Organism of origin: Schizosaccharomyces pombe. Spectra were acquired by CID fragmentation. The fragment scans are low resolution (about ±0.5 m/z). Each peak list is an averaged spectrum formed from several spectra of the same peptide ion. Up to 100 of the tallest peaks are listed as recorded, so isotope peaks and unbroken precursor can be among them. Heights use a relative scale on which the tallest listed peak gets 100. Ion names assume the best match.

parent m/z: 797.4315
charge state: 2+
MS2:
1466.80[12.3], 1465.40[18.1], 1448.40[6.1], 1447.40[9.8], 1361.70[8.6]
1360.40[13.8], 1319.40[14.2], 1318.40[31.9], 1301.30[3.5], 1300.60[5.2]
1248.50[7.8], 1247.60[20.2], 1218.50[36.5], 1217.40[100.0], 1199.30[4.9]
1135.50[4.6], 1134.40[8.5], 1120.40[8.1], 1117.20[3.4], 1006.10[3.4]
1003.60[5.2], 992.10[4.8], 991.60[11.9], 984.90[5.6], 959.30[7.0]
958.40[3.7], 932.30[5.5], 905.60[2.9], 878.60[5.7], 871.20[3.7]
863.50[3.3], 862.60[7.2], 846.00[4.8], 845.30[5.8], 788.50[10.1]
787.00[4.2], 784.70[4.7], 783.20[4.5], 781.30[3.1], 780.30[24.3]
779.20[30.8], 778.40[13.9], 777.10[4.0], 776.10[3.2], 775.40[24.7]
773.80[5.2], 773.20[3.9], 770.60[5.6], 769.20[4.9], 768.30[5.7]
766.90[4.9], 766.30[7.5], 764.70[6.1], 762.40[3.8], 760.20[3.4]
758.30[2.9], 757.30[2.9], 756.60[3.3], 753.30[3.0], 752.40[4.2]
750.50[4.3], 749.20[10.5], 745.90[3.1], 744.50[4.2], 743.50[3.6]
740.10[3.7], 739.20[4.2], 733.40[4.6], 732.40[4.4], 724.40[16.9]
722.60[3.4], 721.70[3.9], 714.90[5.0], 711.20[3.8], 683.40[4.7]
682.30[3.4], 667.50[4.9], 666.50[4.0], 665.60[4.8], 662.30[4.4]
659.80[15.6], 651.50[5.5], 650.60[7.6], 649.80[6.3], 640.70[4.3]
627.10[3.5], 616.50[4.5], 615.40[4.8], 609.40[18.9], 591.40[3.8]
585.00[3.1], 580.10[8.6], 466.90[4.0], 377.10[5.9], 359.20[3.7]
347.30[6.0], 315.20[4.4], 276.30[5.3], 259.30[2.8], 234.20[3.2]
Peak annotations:
b3: 377.10
b5-H2O: 585.00
y11^2: 609.40
y12^2: 659.80
y6: 662.30
b13^2 or y13-H2O^2: 724.40
y7: 749.20
precursor-H2O^2: 788.50
b8: 932.30
y9: 991.60
y10: 1120.40
b10: 1134.40
b10 iso1: 1135.50
y11: 1217.40
y11 iso1: 1218.50
b11: 1247.60
b11 iso1: 1248.50
y12: 1318.40
y12 iso1: 1319.40
b12: 1360.40
b13: 1447.40
b13 iso1: 1448.40
y13: 1465.40
Peptide matches:
#1 KFTPEEISAMILSK, 0.99
Modified residues: none
Molecular formula: C72H120N16O22S
Calculated monoisotopic mass: 1592.8484 Da
Share of listed intensity explained: 47%
Backbone bonds with an ion: 11 of 13
Protein's organism: Schizosaccharomyces pombe
Order not shown by the fragments: E6-I7, A9-M10